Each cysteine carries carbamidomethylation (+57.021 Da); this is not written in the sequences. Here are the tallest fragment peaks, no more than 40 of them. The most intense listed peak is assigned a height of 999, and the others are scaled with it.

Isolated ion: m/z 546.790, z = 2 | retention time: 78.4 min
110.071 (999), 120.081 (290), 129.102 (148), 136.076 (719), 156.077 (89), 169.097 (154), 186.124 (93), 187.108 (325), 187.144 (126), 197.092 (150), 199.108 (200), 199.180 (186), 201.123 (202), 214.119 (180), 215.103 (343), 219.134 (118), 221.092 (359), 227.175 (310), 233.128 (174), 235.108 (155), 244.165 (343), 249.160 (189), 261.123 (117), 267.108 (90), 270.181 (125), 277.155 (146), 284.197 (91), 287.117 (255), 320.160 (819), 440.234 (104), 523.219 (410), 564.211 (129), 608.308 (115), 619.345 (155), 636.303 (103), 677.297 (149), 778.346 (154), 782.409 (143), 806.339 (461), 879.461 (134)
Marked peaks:
244.165	y2 +PK
619.345	y5 +FDI
782.409	y6 +Y
879.461	y7 +P
440.234	y7++
214.119	b2 +VN
129.102	y1-H2O
197.092	b2-NH3
186.124	a2
523.219	PYFD internal
636.303	PYFDI internal
120.081	Imm-F
136.076	Imm-Y
Candidate sequences: {"VNPYFDIPK": 0.99}
Modifications: none
Theoretical neutral mass: 1091.5651 Da
Cleavages seen: 4 of 8
Protein: Unconventional myosin-VI (MYO6, E1BPK6)
Location: 97-105
Taxon: Bos taurus
Specificity: one end was not made by the enzyme

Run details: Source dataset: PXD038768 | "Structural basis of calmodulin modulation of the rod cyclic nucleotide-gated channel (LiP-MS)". Sample from Bos taurus. Enzyme: trypsin. Instrument and fragmentation method: Orbitrap Exploris 480, HCD.